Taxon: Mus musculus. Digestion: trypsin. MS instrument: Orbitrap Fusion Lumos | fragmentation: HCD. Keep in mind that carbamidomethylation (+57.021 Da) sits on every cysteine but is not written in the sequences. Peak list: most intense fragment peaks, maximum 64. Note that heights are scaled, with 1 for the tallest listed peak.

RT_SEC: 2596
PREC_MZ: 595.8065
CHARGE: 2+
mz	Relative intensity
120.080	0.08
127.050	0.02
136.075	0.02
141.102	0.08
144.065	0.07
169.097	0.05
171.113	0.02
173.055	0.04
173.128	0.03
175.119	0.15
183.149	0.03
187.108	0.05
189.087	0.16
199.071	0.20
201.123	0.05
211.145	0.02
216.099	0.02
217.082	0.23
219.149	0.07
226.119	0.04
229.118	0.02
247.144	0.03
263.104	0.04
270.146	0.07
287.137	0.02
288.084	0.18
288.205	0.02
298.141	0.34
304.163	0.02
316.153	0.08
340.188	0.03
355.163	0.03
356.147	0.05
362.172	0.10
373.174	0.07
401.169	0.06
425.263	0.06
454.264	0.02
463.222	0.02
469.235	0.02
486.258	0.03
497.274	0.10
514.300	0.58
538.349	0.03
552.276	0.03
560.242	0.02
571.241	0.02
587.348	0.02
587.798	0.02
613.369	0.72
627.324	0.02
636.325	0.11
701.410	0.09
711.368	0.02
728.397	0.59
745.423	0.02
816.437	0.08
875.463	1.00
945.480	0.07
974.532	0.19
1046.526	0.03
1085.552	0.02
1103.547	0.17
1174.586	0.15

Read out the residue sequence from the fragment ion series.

With a charge of 2+, the precursor at m/z 595.8065 amounts to 1189.598 Da as a neutral molecule.

From a start of water plus a proton (19.018), the y ions read from the C-terminal end:
y1 175.119: +156.101 = R
y2 304.163: +129.044 = E
y4 514.300: +210.137 = perhaps L/I + P (order unknown)
y5 613.369: +99.069 = V
y6 728.397: +115.028 = D
y7 875.463: +147.066 = F
y8 974.532: +99.069 = V
The last y ion falls 216.07 short of MH+, which corresponds to perhaps D + T, or E + S (order unknown)

b ions, from the N-terminus, starting at a proton (1.007):
b2 217.082: +216.075 = perhaps D + T, or E + S (order unknown)
b3 316.153: +99.071 = V
b4 463.222: +147.069 = F

From these steps alone: [216.075]VFDV[210.137]ER.

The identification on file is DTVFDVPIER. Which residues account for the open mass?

216.075 Da is DT, whose residues add up to 216.075.
210.137 Da is PI, whose residues add up to 210.137.
Calculated mass 1189.598 Da; observed 1189.598 Da.

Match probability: 99%
Annotated peaks:
120.080  immonium F
173.128  int TV-CO
175.119  y1
183.149  int PI-CO
189.087  a2
199.071  b2-H2O
201.123  int TV
211.145  int PI
217.082  b2
219.149  int VF-CO
247.144  int VF
263.104  int FD
287.137  y2-NH3
298.141  b3-H2O
304.163  y2
316.153  b3
340.188  int PIE
362.172  int VFD
463.222  b4
497.274  y4-NH3
514.300  y4
560.242  b5-H2O
613.369  y5
711.368  y6-NH3
728.397  y6
875.463  y7
974.532  y8